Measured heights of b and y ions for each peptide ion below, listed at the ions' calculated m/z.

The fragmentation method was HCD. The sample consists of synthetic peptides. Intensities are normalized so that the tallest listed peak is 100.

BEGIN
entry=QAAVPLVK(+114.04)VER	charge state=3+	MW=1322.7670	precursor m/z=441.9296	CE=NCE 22
477.790, 100% y7²⁺
645.368, 29% y4
403.230, 19% y3
323.188, 16% y4²⁺
744.436, 16% y5
372.722, 13% y5²⁺
580.345, 10% b6
304.162, 8% y2
370.208, 8% b4
954.573, 5% y7
175.119, 4% y1
467.261, 4% b5
527.324, 4% y8²⁺
679.414, 3% b7
200.103, 2% b2
271.140, 2% b3
857.520, 2% y6
429.264, 1% y6²⁺
562.843, 1% y9²⁺
END

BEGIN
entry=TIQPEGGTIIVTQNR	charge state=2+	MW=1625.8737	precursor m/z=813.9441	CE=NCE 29
1284.691, 100% y12
642.849, 58% y12²⁺
215.139, 28% b2
343.198, 27% b3
730.421, 24% y6
617.337, 23% y5
518.268, 22% y4
1058.595, 17% y10
843.505, 12% y7
706.878, 7% y13²⁺
1187.638, 7% y11
944.552, 6% y8
1001.574, 6% y9
417.220, 5% y3
1412.749, 4% y13
289.162, 3% y2
175.119, 2% y1
683.336, 1% b7
END

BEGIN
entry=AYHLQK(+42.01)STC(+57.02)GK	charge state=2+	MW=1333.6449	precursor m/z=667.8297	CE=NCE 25
550.779, 100% y9²⁺
372.167, 34% b3
963.493, 34% y8
850.409, 25% y7
485.251, 14% b4
722.350, 14% y6
552.245, 13% y5
632.311, 11% y10²⁺
613.309, 10% b5
783.415, 10% b6
204.134, 7% y2
364.165, 7% y3
1100.552, 7% y9
465.213, 5% y4
147.113, 4% y1
870.447, 3% b7
971.495, 3% b8
1131.525, 3% b9
1188.547, 3% b10
235.108, 2% b2
486.251, 2% b8²⁺
END

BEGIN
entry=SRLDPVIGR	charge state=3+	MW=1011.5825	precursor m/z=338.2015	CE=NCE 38
472.251, 100% b4
345.224, 79% y3
175.119, 74% y1
244.140, 33% b2
232.140, 31% y2
569.304, 24% b5
357.224, 14% b3
444.293, 10% y4
271.176, 5% y5²⁺
236.629, 3% b4²⁺
END

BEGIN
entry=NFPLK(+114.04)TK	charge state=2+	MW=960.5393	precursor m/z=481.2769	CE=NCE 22
700.435, 100% y5
350.721, 31% y5²⁺
262.119, 24% b2
424.255, 9% y6²⁺
490.298, 3% y3
603.382, 3% y4
248.160, 2% y2
END

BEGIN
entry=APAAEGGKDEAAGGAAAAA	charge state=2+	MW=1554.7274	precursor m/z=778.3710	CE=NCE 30
662.810, 100% b16²⁺
627.291, 99% b15²⁺
591.773, 49% b14²⁺
698.329, 47% b17²⁺
240.134, 43% b3
169.097, 31% b2
440.214, 27% b5
311.171, 23% b4
1068.496, 23% b12
997.458, 20% b11
399.193, 14% b9²⁺
534.751, 14% b12²⁺
1253.576, 13% b15
926.421, 12% b10
1182.539, 11% b14
161.092, 10% y2
1324.613, 10% b16
497.235, 9% b6
232.129, 8% y3
563.262, 8% b13²⁺
797.379, 7% b9
1116.528, 7% y14
682.352, 6% b8
1316.608, 6% y16
554.257, 5% b7
END

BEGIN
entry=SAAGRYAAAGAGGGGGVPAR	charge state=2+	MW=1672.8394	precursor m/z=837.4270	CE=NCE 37
997.517, 100% y13
855.443, 97% y11
1068.554, 96% y14
1231.618, 94% y15
1232.577, 87% b16
926.480, 81% y12
1331.645, 70% b17
175.119, 60% y1
343.209, 56% y3
443.236, 46% b5
727.385, 44% y9
159.076, 26% b2
230.114, 26% b3
819.411, 23% b9
1499.735, 21% b19
613.342, 19% y7
798.422, 19% y10
748.374, 17% b8
947.469, 16% b11
END

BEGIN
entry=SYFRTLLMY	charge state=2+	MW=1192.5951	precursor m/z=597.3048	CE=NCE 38
881.488, 100% b7
768.404, 63% b6
182.081, 59% y1
943.507, 25% y7
655.320, 21% b5
1012.528, 20% b8
313.122, 19% y2
554.272, 16% b4
251.103, 7% b2
796.439, 5% y6
384.706, 2% b6²⁺
1106.570, 1% y8
END

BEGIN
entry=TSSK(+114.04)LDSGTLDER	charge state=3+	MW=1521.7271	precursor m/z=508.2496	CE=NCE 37
304.162, 100% y2
419.188, 46% y3
175.119, 41% y1
532.273, 36% y4
189.087, 33% b2
777.374, 32% y7
690.342, 27% y6
892.401, 26% y8
1005.485, 20% y9
633.320, 19% y5
417.204, 6% b7²⁺
631.341, 3% b5
END

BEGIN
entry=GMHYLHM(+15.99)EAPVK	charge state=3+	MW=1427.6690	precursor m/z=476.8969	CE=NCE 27
543.728, 100% b9²⁺
414.208, 97% y7²⁺
147.113, 57% y1
620.811, 57% y10²⁺
370.171, 41% b6²⁺
552.281, 36% y9²⁺
508.210, 32% b8²⁺
592.255, 26% b10²⁺
326.128, 25% b3
690.349, 22% y6
343.234, 20% y3
543.314, 16% y5
414.271, 15% y4
1086.450, 13% b9
443.689, 12% b7²⁺
470.750, 10% y8²⁺
489.191, 10% b4
641.789, 10% b11²⁺
602.276, 9% b5
739.334, 8% b6
189.069, 7% b2
345.678, 6% y6²⁺
827.408, 6% y7
246.181, 5% y2
940.492, 5% y8
1015.412, 2% b8
END